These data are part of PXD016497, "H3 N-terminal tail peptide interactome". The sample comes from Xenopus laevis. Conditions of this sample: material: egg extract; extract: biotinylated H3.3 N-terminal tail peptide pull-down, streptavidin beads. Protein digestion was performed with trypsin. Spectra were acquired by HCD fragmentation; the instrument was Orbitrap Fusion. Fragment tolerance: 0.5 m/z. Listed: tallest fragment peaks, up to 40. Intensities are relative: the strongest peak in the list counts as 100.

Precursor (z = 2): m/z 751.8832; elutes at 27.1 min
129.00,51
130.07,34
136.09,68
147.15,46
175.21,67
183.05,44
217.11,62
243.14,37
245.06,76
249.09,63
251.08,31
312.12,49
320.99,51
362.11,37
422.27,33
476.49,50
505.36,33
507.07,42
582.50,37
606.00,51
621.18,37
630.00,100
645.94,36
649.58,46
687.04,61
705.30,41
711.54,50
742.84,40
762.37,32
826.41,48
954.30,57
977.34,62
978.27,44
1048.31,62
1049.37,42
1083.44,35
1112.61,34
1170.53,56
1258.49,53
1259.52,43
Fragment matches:
147.15,y1 +K
362.11,y3 +SQ
705.30,y6 +SQQ
762.37,y7 +G
977.34,y9 +SQ
1048.31,y10 +A
1258.49,y12 +PL
630.00,y12++
245.06,b2 +PF
129.00,y1-H2O
217.11,a2
742.84,parent-H2O++
978.27,y9 isotope
1049.37,y10 isotope
1259.52,y12 isotope
Proposed sequence: PFPLASQGSQQSQK (99%)
Theoretical neutral mass: 1501.7525 Da
Explained intensity: 41%
Cleavages seen: 7 of 13
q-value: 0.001
Precursor neutral mass: 1501.752 Da
Order taken from the database: P1-F2, P3-L4, S6-Q7, S9-Q11, S12-Q13